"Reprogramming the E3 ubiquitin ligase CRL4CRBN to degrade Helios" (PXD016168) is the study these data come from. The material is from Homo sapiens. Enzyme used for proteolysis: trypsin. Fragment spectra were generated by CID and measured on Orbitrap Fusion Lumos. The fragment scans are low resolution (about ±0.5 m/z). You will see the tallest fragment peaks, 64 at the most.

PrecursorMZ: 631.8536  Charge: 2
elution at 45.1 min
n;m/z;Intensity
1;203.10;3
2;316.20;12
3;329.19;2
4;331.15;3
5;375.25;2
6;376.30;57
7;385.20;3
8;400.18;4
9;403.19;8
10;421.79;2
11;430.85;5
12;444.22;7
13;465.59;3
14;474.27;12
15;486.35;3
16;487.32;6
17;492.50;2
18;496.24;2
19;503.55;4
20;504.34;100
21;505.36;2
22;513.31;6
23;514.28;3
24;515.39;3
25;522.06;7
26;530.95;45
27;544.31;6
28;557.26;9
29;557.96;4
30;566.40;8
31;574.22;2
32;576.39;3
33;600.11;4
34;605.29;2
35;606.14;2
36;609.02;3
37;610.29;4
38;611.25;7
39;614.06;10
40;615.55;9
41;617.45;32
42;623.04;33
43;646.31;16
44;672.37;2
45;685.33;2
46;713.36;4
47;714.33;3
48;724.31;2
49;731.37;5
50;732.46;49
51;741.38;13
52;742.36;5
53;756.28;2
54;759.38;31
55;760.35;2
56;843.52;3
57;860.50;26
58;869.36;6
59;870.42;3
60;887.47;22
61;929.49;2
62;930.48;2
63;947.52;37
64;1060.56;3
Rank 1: MALSQDIQK(+229.16)
Est. probability: 99%
Modifications: a TMT 6/10/11-plex tag on K9; Formula: C51[13C]4H96N13[15N]O17S; Precursor mass error: +1.8 ppm; Explained intensity: 82%; Bond coverage: 8 of 8; From protein: Caprin-1 (CAPRIN1, Q14444)
Peak annotations: [(203.10, "b2"), (316.20, "b3"), (375.25, "a4"), (376.30, "y1"), (385.20, "b4-18"), (403.19, "b4"), (430.85, "y5^2"), (474.27, "y6^2"), (486.35, "y2-18"), (487.32, "y2-17"), (504.34, "y2"), (505.36, "y2 isotope"), (513.31, "b5-18"), (530.95, "y7^2"), (557.26, "y8-18^2"), (566.40, "y8^2"), (617.45, "y3"), (623.04, "prec-18^2"), (646.31, "b6"), (731.37, "a7"), (732.46, "y4"), (741.38, "b7-18"), (759.38, "b7"), (760.35, "b7 isotope"), (843.52, "y5-17"), (860.50, "y5"), (869.36, "b8-18"), (887.47, "b8"), (929.49, "y6-18"), (947.52, "y6"), (1060.56, "y7")]